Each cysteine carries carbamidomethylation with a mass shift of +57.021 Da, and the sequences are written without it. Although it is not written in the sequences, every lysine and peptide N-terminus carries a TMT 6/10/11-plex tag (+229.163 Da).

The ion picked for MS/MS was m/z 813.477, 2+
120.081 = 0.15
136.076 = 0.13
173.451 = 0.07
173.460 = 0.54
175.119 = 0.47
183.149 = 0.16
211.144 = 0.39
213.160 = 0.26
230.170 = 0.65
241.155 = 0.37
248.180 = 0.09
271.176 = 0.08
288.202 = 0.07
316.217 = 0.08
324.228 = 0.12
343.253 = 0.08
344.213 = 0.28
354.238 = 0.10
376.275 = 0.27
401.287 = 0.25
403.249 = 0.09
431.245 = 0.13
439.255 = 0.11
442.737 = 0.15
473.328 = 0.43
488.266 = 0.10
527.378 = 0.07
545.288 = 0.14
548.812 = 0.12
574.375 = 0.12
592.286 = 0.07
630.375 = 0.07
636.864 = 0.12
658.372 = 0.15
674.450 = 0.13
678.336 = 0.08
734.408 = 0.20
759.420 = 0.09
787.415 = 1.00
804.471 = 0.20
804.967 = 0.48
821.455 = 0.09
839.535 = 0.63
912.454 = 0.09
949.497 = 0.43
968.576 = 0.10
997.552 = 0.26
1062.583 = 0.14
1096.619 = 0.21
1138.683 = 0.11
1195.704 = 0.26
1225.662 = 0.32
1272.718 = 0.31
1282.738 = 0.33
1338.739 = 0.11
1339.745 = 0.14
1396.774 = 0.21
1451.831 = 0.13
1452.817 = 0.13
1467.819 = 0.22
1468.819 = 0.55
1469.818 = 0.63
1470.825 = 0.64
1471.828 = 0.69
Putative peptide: NSGGLEPLVELLR (0.99)
PTMs: only the fixed ones; Monoisotopic mass: 1624.9351 Da; Explained intensity: 46%; Backbone bonds with an ion: 11 of 12; Protein match: Armadillo repeat-containing protein 3 (ARMC3, Q5W041); Position in protein: 478-490; Organism: Homo sapiens; Measured neutral mass: 1624.939 Da
Ion assignments: 175.119 is y1+ | 288.202 is y2+ | 401.287 is y3+ | 839.535 is y7+ | 968.576 is y8+ | 1138.683 is y10+ | 1195.704 is y11+ | 1282.738 is y12+ | 344.213 is b1+ | 431.245 is b2+ | 488.266 is b3+ | 545.288 is b4+ | 658.372 is b5+ | 787.415 is b6+ | 997.552 is b8+ | 1096.619 is b9+ | 1225.662 is b10+ | 1338.739 is b11+ | 1451.831 is b12+ | 271.176 is y2-NH3+ | 316.217 is a1+ | 403.249 is a2+ | 630.375 is a5+ | 759.420 is a6+ | 804.471 is precursor-H2O++ | 804.967 is precursor-NH3++ | 439.255 is internal EPLV | 230.170 is intact tag | 1339.745 is b11+ 13C

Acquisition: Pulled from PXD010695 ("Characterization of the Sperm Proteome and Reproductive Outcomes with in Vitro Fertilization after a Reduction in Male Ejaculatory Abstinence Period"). The sample was sourced from Homo sapiens. Proteolysis: trypsin. The instrument was Orbitrap Fusion, and the fragmentation method was HCD.